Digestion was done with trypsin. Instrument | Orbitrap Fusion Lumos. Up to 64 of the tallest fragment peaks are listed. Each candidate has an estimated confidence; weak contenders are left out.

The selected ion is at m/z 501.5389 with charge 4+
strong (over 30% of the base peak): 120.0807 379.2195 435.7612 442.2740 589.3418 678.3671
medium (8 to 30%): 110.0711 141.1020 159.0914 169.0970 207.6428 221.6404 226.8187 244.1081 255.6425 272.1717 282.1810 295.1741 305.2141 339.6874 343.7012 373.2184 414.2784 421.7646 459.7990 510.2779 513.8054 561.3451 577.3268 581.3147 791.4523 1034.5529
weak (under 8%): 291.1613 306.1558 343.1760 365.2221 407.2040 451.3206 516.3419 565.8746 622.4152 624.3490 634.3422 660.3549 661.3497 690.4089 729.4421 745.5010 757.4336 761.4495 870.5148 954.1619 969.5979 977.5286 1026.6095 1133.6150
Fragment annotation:
- y2, 272.1717
- y3, 373.2184
- y4, 510.2779
- y4++, 255.6425
- y5, 581.3147
- y5++, 291.1613
- y6, 678.3671
- y6++, 339.6874
- y7, 791.4523
- y8, 977.5286
- y9, 1034.5529
- y10, 1133.6150
- b1, 442.2740
- b1++, 221.6404
- b2, 589.3418
- b2++, 295.1741
- b3++, 343.7012
- b4, 757.4336
- b4++, 379.2195
- b5, 870.5148
- b5++, 435.7612
- b7, 1026.6095
- b7++, 513.8054
- y6-H2O, 660.3549
- a1, 414.2784
- a2, 561.3451
- internal PA-CO, 141.1020
- internal PA, 169.0970
- internal GW, 244.1081
- internal PAL, 282.1810
- internal PAH, 306.1558
- internal VGW, 343.1760
- internal PAHT, 407.2040
- internal PALVGW, 624.3490
- Imm-H, 110.0711
- Imm-F, 120.0807
- Imm-W, 159.0914
- whole tag, 305.2141
Putative peptide: (+304.21)-HFPALVGWLPAHTPR
Probability correct: 99%
Precursor error: +2.0 ppm; Backbone bonds with an ion: 13 of 14; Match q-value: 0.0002